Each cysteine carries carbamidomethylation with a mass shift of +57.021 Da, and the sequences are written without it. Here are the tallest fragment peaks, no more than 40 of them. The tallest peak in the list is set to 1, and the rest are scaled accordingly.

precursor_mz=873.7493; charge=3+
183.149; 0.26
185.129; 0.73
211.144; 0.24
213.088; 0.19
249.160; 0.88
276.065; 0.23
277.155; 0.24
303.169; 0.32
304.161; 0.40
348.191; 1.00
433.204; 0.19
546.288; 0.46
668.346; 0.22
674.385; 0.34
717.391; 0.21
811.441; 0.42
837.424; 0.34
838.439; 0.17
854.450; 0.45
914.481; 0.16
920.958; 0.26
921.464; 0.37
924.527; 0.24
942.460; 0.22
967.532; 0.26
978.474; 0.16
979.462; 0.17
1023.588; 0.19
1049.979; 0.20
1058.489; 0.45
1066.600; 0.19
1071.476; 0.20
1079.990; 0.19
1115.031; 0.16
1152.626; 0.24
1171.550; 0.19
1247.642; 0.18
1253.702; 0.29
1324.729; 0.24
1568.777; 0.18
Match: unidentified
Observed mass: 2618.226 Da

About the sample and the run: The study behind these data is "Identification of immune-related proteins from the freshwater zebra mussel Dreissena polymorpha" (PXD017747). The origin of the sample is Dreissena polymorpha. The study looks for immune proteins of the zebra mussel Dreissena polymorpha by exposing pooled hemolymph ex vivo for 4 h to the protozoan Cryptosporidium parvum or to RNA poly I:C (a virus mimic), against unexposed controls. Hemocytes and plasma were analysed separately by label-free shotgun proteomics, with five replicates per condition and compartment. Protease used: trypsin. Measurements were performed with Q Exactive HF as the instrument.